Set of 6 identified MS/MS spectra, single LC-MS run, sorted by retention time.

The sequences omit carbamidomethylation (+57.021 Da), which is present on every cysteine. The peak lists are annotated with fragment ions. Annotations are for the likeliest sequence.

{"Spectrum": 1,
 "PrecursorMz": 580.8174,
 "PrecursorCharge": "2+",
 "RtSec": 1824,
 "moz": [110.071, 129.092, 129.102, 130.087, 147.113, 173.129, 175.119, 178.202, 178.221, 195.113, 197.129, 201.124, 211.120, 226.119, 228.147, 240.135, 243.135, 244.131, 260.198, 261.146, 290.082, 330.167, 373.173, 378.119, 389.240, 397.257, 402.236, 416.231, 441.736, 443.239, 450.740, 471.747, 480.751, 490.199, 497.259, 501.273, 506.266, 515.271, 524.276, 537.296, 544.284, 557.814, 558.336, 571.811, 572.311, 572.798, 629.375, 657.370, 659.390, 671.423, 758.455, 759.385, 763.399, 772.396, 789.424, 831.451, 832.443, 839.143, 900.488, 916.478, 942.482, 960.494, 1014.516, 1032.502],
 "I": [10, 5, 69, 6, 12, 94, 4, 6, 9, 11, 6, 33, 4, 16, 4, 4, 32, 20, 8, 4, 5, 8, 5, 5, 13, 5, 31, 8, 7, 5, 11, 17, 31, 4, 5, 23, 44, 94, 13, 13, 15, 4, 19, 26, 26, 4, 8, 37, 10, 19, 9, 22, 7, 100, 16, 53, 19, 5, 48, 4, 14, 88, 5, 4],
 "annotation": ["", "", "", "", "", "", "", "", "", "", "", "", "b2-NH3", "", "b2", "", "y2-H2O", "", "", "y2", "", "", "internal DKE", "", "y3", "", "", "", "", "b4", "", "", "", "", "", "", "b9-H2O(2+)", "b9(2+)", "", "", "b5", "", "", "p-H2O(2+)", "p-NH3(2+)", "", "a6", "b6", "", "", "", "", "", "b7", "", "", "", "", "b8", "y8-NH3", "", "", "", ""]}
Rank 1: ARQSTLDKEL, 0.99
Probable second peptide in the scan: SLECLRPGTK/2 at m/z 580.81, with y1 147.113, b2 201.124, b3 330.167, y4 402.236, b4 490.199, y5 558.336, y6 671.423, b6 759.385, y7 831.451, y8 960.494

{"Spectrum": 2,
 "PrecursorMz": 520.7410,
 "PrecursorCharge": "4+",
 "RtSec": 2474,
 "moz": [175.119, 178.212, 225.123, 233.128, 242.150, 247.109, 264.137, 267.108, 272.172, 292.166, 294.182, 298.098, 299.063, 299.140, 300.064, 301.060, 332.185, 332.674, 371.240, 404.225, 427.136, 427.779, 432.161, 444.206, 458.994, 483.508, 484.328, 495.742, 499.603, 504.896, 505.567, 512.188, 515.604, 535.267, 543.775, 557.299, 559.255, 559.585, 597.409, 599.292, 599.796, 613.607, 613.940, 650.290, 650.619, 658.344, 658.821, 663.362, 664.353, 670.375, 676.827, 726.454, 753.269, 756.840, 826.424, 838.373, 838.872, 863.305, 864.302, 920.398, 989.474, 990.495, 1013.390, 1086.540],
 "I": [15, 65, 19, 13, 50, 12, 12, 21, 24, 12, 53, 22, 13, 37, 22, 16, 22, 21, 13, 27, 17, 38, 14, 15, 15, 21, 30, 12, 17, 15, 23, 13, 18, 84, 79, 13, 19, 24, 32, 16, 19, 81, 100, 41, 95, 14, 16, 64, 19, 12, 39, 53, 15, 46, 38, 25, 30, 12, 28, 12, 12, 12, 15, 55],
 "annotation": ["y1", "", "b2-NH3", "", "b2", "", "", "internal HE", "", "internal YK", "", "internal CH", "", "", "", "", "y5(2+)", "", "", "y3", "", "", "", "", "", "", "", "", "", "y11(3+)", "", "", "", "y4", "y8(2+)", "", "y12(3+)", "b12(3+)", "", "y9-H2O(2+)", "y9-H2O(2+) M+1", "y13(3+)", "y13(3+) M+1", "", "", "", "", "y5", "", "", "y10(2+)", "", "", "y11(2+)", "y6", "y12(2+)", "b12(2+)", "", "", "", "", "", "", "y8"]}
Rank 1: IQYYCHEPYYKMQTR, 0.99

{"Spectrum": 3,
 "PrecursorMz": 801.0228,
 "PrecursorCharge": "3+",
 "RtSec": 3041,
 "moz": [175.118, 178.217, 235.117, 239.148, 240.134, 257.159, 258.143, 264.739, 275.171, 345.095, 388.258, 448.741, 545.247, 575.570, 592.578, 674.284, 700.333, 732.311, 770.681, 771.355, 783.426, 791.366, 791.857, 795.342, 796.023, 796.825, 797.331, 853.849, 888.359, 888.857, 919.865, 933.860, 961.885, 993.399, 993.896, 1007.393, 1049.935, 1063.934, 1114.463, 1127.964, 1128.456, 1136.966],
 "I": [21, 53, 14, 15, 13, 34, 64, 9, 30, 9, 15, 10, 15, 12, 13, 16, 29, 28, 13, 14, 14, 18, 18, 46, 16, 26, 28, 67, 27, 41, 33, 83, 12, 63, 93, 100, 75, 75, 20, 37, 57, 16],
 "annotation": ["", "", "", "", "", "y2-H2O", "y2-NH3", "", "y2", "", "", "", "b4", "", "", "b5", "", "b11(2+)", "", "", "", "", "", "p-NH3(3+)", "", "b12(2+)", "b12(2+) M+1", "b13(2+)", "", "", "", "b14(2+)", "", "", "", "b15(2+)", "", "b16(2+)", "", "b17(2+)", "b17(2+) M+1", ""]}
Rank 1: LCRDELCRCAEENCFIQK, 0.99

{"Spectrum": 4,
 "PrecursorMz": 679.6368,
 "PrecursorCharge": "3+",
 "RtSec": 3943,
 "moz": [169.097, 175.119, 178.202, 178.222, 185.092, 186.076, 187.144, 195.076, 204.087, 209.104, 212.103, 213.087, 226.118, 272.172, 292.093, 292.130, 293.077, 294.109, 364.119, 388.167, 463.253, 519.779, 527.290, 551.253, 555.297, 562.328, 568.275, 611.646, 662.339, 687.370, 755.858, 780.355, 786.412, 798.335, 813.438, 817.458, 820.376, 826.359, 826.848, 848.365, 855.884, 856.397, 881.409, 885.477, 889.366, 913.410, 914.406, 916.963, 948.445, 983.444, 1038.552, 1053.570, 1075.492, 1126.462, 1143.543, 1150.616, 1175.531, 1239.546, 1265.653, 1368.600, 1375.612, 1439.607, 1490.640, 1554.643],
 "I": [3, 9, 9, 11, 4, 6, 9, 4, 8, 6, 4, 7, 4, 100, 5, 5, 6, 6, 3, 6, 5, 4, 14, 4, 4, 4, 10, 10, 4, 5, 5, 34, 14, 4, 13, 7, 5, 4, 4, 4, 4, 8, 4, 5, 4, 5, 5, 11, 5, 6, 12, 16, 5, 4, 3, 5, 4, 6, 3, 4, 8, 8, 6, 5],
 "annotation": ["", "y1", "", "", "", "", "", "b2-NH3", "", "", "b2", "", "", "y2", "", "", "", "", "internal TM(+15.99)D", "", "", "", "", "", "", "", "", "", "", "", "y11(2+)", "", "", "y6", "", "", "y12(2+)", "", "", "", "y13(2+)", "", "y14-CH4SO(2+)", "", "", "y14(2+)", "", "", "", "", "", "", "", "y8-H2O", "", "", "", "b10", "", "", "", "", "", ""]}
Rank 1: NPDAEIRPWCYTM(+15.99)DPR, 0.90

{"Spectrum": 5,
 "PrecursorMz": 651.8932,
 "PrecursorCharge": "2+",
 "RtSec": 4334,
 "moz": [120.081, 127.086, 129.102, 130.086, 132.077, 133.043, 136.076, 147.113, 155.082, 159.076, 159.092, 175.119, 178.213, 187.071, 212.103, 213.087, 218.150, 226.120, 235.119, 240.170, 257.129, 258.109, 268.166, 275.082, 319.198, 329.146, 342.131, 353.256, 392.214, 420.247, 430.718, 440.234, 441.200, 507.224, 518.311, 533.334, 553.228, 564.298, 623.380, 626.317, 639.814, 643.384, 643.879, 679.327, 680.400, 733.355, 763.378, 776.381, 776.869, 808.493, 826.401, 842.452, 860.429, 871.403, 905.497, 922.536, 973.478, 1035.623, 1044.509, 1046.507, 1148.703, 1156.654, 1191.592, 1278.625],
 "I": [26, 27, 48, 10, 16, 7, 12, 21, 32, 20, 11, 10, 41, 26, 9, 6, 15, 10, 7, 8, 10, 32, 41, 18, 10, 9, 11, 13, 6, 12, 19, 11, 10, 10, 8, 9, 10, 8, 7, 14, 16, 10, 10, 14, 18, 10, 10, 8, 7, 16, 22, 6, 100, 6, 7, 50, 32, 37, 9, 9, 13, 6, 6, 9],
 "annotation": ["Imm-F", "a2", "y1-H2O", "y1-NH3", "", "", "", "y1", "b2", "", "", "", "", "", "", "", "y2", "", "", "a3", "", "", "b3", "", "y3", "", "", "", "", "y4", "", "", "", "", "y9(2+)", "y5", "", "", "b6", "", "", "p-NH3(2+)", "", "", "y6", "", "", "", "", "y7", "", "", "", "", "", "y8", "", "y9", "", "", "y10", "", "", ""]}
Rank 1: GPLLNKFLTTAK, 0.99
Probable second peptide in the scan: NCQSWSSMIPHWHQR/3 at m/z 651.96, with y1 175.119, b2 275.082, y3 440.234, y4 626.317, y5 763.378, y6 860.429, y9 1191.592

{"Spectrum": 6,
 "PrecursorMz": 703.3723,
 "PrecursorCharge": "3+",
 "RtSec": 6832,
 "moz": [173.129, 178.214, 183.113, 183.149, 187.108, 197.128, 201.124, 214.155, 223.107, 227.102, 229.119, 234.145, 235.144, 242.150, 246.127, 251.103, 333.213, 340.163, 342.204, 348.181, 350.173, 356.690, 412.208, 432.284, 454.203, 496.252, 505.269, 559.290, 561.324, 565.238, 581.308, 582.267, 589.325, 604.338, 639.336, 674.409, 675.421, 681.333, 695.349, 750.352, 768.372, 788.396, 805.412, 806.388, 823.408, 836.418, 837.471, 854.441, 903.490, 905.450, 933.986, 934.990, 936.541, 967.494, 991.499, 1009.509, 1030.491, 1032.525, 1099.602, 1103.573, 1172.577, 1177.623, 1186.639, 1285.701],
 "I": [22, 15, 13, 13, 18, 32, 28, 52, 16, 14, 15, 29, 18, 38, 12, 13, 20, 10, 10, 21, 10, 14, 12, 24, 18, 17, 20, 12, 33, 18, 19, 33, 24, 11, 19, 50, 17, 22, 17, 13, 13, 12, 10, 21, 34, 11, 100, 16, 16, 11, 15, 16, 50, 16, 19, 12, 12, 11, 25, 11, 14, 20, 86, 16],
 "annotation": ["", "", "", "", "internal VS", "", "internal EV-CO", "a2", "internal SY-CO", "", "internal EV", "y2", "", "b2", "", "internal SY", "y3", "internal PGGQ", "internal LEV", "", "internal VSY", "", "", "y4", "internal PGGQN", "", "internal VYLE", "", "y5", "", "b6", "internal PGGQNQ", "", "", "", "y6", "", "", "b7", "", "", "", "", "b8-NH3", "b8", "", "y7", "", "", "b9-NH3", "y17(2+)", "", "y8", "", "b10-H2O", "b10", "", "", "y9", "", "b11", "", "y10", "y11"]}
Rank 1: QLPGGQNQVSYVYLEVVSK, 0.98

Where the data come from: Sample organism: Macaca mulatta. Proteolysis was carried out with trypsin. Acquired on Orbitrap Fusion Lumos with HCD.